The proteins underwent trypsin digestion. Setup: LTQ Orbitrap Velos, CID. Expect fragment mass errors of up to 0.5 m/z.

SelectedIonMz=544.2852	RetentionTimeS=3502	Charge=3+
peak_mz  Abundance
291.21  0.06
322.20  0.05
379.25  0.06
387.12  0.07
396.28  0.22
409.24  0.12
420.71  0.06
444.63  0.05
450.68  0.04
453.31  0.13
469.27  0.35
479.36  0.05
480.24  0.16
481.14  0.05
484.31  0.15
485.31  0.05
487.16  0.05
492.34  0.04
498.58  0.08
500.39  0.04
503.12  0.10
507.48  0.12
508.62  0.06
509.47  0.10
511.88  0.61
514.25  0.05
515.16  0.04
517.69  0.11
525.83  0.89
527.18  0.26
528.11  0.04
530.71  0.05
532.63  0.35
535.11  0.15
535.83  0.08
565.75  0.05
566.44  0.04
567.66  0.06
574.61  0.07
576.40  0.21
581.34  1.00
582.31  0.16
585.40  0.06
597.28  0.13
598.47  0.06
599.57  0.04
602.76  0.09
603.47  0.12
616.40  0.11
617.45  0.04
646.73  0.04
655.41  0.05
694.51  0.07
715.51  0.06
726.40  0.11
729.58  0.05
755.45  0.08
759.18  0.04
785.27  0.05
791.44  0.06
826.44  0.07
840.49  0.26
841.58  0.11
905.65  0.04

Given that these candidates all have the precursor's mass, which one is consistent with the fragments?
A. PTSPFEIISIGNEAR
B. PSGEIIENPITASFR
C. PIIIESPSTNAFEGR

Answer: B (PSGEIIENPITASFR).

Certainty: high
What each peak is: 581.34 -> y5; 525.83 -> b10++; 469.27 -> b9++; 840.49 -> b8; 396.28 -> y7++; 576.40 -> b11++; 480.24 -> y4; 582.31 -> y5 isotope; 484.31 -> b5; 597.28 -> b6; 453.31 -> y8++; 409.24 -> y3; 726.40 -> b7; 517.69 -> y9++; 841.58 -> b8 isotope; 694.51 -> y6; 791.44 -> y7; 420.71 -> b8++; 598.47 -> b6 isotope; 481.14 -> y4 isotope; 485.31 -> b5 isotope; 655.41 -> b13++; 322.20 -> y2; 905.65 -> y8